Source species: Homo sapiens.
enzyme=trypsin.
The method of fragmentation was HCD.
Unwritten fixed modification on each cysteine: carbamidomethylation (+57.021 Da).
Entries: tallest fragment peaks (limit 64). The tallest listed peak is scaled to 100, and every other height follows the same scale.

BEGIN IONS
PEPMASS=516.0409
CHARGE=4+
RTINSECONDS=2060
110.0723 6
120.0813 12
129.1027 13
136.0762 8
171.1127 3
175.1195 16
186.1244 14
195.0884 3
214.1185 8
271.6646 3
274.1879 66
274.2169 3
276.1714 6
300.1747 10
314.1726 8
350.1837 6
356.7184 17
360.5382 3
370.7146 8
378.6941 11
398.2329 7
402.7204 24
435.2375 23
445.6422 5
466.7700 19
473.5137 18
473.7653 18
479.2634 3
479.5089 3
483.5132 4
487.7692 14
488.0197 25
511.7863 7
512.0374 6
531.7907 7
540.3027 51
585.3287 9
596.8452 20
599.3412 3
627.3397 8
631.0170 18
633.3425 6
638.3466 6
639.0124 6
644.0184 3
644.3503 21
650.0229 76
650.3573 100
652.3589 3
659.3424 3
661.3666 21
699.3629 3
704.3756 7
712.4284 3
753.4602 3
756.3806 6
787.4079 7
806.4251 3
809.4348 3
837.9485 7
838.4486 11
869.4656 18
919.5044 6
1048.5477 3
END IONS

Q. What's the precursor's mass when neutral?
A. 2060.134 Da, from (m/z − 1.00728) × 4.

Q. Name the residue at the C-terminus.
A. Arginine [R].

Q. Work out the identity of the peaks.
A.
175.1195	y1 +R
274.1879	y2 +V
402.7204	y7²⁺
466.7700	y8²⁺ +K
540.3027	y9²⁺ +F
360.5382	y9³⁺
596.8452	y10²⁺ +I
398.2329	y10³⁺
661.3666	y11²⁺ +E
585.3287	y14³⁺ +RYI
631.0170	y15³⁺ +H
473.5137	y15⁴⁺
650.0229	y16³⁺ +G
487.7692	y16⁴⁺
171.1127	b2 +IG
627.3397	b5 +HRY
314.1726	b5²⁺
370.7146	b6²⁺ +I
869.4656	b7 +E
435.2375	b7²⁺
787.4079	y7-NH3
531.7907	y9-NH3²⁺
652.3589	y11-H2O²⁺
599.3412	a5
511.7863	parent-NH3⁴⁺
195.0884	internal-GH
276.1714	internal-FK
110.0723	H immonium
120.0813	F immonium
136.0762	Y immonium
473.7653	y15⁴⁺+i
488.0197	y16⁴⁺+i
512.0374	parent-NH3⁴⁺+i
650.3573	y16³⁺+i

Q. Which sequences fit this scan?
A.
1) IGHRYIEIFKSSRAEVR [near certain]